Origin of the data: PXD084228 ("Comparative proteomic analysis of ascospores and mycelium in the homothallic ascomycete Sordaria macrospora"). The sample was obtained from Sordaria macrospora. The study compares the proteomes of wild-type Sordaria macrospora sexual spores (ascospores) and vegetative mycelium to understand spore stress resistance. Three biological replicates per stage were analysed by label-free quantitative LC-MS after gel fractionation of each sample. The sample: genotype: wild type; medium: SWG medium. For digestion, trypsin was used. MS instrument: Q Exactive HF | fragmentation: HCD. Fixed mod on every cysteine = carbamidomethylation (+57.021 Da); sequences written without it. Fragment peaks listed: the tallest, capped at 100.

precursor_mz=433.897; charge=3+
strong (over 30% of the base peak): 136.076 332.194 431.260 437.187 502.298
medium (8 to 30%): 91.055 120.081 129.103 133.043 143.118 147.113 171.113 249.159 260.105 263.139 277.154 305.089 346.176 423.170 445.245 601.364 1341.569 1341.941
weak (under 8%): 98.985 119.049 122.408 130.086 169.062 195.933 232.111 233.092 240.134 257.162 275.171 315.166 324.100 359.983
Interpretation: LYCVYVAVGQK [very strong]
Elemental formula: C60H94N14O16S
Calculated mass: 1298.6693 Da
Intensity explained: 75%
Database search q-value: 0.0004
Protein's organism: Sordaria macrospora
Precursor neutral mass: 1298.669 Da
Assigned peaks: imm Y at 136.076, y3 at 332.194, y5 at 502.298, b3 at 437.187, y4 at 431.260, y1-H2O at 129.103, internal-VA-CO at 143.118, a2 at 249.159, internal-VA at 171.113, internal-YCV at 423.170, internal-CV at 260.105, imm C(cam) at 133.043, y1 at 147.113, y6 at 601.364, b2 at 277.154, internal-VY at 263.139, y3-NH3 at 315.166, internal-YC at 324.100, internal-CV-CO at 232.111, y2 at 275.171, y1-NH3 at 130.086, y2-H2O at 257.162